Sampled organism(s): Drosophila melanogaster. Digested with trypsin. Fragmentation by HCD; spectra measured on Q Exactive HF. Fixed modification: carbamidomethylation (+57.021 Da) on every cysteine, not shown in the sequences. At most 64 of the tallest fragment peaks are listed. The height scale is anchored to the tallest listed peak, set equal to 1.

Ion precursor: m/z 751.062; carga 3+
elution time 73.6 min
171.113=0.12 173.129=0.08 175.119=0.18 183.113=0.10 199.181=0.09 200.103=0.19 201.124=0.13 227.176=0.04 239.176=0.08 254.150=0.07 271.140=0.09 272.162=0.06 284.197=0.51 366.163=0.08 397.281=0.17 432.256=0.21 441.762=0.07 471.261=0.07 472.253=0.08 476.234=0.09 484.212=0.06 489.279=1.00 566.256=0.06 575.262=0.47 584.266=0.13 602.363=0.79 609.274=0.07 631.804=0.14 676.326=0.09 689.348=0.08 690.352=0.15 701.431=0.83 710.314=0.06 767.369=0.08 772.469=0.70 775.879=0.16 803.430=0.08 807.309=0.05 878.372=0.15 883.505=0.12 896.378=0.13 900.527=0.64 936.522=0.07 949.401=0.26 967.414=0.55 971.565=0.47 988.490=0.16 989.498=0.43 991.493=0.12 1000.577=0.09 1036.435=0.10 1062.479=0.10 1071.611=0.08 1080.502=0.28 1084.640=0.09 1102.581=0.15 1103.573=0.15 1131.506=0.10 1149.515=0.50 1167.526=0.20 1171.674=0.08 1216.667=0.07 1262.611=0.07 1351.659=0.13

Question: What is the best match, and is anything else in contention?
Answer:
- EGADVHTDAAISLAQAVLGGTVR - 99%

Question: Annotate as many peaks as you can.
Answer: {"y1": 175.12, "y4": 432.26, "y5": 489.28, "y6": 602.36, "y7": 701.43, "y8": 772.47, "y9": 900.53, "y10": 971.57, "y11": 1084.64, "y12": 1171.67, "b6": 609.27, "b7": 710.31, "b9": 896.38, "b10": 967.41, "b10²⁺": 484.21, "b11": 1080.50, "b12": 1167.53, "b12²⁺": 584.27, "b14": 1351.66, "b14²⁺": 676.33, "b16²⁺": 775.88, "b21²⁺": 989.50, "y5-H2O": 471.26, "y5-NH3": 472.25, "y9-NH3": 883.51, "y9-H2O²⁺": 441.76, "b9-H2O": 878.37, "b10-H2O": 949.40, "b11-H2O": 1062.48, "b12-H2O": 1149.52, "b12-H2O²⁺": 575.26, "b13-H2O": 1262.61, "b13-H2O²⁺": 631.80, "b16-NH3²⁺": 767.37, "AV internal": 171.11, "IS-CO internal": 173.13, "IS-H2O internal": 183.11, "AQ internal": 200.10, "IS internal": 201.12, "AIS-H2O internal": 254.15, "AQA internal": 271.14, "AIS internal": 272.16, "AVL internal": 284.20}

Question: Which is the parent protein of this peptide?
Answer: DnaJ homolog l(2)tid, mitochondrial (l(2)tid, Q27237), residues 333 to 355; it is shared, with other genes numbering 3.

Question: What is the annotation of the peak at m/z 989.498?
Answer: The annotation at m/z 989.498 is b21²⁺, which stands for the first 21 residues (EGADVHTDAAISLAQAVLGGT), charge 2+.

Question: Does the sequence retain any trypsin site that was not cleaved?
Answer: Zero missed sites.